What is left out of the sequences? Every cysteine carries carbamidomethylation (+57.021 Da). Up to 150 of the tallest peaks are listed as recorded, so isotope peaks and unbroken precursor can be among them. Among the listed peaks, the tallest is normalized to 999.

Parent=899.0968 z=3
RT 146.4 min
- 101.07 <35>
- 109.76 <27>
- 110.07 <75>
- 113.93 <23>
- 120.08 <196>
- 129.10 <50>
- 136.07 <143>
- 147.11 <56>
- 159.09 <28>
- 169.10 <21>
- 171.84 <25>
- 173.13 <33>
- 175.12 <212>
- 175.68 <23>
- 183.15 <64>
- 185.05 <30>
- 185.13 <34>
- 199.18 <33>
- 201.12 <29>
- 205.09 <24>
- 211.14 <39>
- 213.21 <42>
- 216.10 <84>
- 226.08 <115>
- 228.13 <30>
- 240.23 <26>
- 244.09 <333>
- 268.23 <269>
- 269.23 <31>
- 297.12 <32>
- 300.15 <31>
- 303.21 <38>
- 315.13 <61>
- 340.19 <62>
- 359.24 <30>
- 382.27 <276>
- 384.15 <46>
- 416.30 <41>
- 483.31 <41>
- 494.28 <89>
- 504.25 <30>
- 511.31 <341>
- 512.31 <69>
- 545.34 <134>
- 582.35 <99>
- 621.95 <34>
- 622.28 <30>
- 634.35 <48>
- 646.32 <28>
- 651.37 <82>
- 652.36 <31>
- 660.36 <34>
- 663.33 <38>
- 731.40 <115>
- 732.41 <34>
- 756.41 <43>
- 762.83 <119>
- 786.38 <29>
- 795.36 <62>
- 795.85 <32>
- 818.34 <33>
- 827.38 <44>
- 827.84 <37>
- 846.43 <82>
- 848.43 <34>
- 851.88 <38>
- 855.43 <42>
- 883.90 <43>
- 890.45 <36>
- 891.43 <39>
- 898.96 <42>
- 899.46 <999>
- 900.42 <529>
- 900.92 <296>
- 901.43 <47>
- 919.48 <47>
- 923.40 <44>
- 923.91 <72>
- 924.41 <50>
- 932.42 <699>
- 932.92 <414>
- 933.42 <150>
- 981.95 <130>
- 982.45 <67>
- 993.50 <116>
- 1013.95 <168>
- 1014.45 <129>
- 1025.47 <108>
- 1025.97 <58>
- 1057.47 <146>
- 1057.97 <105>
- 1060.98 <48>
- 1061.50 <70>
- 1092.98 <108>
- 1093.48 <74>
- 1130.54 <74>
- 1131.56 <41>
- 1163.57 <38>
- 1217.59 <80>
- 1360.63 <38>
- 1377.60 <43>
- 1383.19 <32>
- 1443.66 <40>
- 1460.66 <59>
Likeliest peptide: (myr)-GNEASYPLEM(ox)CSHFDADEIKR - high, 90%
PTMs: myristoylation on the N-terminus and oxidation on M10
Elemental formula: C118H183N29O39S2
Precursor mass error: +0.6 ppm
Matched intensity: 70%
Backbone bonds with an ion: 19 of 20
Source protein: Calcineurin subunit B type 1 (Ppp3r1, Q63810)
Taxon: Mus musculus
Order not shown by the fragments: L8-E9
Interpreted peaks: 110.07 (immonium H), 120.08 (immonium F), 136.07 (immonium Y), 175.12 (y1), 183.15 (internal PL-CO), 211.14 (internal PL), 216.10 (internal NE-CO), 226.08 (internal NE-H2O), 240.23 (a1), 244.09 (internal NE), 268.23 (b1), 269.23 (b1 13C), 297.12 (internal NEA-H2O), 303.21 (y2), 315.13 (internal NEA), 382.27 (b2), 416.30 (y3), 483.31 (a3), 494.28 (b3-NH3), 511.31 (b3), 512.31 (b3 13C), 545.34 (y4), 582.35 (b4), 651.37 (b5-H2O), 660.36 (y5), 731.40 (y6), 762.83 (y12++), 818.34 (y13-H2O++), 846.43 (y7), 851.88 (b13++), 883.90 (y14++), 900.42 (y15-CH4SO++), 900.92 (y15-CH4SO++ 13C), 901.43 (y15-CH4SO++ 13C2), 923.40 (y15-H2O++), 923.91 (y15-NH3++), 924.41 (y15-NH3++ 13C), 932.42 (y15++), 932.92 (y15++ 13C), 933.42 (y15++ 13C2), 981.95 (y16-CH4SO++), 982.45 (y16-CH4SO++ 13C), 993.50 (y8), 1013.95 (y16++), 1014.45 (y16++ 13C), 1057.47 (y17++), 1057.97 (y17++ 13C), 1092.98 (y18++), 1093.48 (y18++ 13C), 1130.54 (y9), 1217.59 (y10), 1377.60 (y11), 1460.66 (b11-H2O)

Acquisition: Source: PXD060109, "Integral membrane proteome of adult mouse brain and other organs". The biological source of the sample is Mus musculus. Label-free quantitative proteomics of integral membrane fractions from brain and other organs of adult wild-type mice, used to compare the abundance of calcium transport systems (PMCA, NCX, SERCA) across tissues. There is one run per tissue. The sample: genotype: wild type; material: forebrain; extract: integral membrane fraction (carbonate-extracted); time: adult. Proteins were cut into peptides with trypsin.